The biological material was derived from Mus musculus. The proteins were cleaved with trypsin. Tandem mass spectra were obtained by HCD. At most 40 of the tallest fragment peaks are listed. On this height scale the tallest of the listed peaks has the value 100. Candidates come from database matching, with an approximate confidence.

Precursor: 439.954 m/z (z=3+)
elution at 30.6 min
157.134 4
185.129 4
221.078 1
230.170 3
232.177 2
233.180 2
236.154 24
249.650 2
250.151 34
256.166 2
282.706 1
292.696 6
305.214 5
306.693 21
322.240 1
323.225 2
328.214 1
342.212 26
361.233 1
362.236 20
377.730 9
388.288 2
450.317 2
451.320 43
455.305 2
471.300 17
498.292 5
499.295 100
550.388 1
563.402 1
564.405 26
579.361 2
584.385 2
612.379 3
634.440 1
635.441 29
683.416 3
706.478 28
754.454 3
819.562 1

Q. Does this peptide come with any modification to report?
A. Yes, the peptide carries a TMTpro tag on the N-terminus and a TMTpro tag on K7.

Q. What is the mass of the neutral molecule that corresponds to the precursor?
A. 1316.840 Da, i.e. (m/z − 1.00728) × 3.

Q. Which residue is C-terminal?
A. Lysine, i.e. K.

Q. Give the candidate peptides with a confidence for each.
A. [TMTpro]-GHIAALK[TMTpro], 0.99

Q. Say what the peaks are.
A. 157.134 (internal-IA-CO), 185.129 (internal-IA), 250.151 (b2^2), 256.166 (internal-IAA), 282.706 (y2^2), 305.214 (cleaved tag), 306.693 (b3^2), 342.212 (b4^2), 362.236 (b1), 377.730 (b5^2), 451.320 (y1), 471.300 (a2), 499.295 (b2), 564.405 (y2), 584.385 (a3), 612.379 (b3), 635.441 (y3), 683.416 (b4), 706.478 (y4), 754.454 (b5), 819.562 (y5)

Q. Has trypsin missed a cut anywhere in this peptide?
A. There are none.

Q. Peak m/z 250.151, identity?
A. Peak at m/z 250.151, assigned b2^2: the first 2 residues (GH), charge 2+.

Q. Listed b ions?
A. b1, b2, b3, b4 and b5.

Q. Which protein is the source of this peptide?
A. UDP-glucose 4-epimerase (Gale, Q8R059), residues 249 to 255.